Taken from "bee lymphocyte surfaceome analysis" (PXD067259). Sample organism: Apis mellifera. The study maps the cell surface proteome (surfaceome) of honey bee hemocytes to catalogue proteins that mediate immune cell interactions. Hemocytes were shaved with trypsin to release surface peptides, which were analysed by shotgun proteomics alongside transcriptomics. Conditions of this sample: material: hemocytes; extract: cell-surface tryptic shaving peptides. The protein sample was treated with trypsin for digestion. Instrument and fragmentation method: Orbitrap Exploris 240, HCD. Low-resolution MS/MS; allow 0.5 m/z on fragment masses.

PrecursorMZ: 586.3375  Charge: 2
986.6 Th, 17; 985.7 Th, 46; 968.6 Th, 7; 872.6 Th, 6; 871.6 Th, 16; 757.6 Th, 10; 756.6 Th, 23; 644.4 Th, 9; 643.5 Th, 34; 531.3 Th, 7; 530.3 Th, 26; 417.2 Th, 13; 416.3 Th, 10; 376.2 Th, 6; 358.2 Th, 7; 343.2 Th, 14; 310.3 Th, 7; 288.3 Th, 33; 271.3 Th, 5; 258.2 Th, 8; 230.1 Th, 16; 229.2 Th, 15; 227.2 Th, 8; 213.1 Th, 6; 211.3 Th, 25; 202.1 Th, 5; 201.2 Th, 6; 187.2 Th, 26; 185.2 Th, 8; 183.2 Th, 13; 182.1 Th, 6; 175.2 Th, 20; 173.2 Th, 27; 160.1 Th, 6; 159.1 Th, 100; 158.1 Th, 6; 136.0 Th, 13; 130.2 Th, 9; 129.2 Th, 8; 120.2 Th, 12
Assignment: SVNDLLLEIR (almost certain, 99%)
Molecular formula: C51H90N14O17
Theoretical neutral mass: 1170.6608 Da
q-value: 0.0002
Protein match: Glucosidase 2 subunit beta (552747, A0A7M7TFY7)
Species: Apis mellifera
Ions assigned:
ion	m/z
a2	159.1
y8	985.7
y5	643.5
y2	288.3
b2	187.2
y4	530.3
y6	756.6
y1	175.2
y8 isotope	986.6
y7	871.6
y3	417.2
y6 isotope	757.6
b4	416.3
y5 isotope	644.4
y4 isotope	531.3
y8-NH3	968.6
y1-NH3	158.1
y7 isotope	872.6
y2-NH3	271.3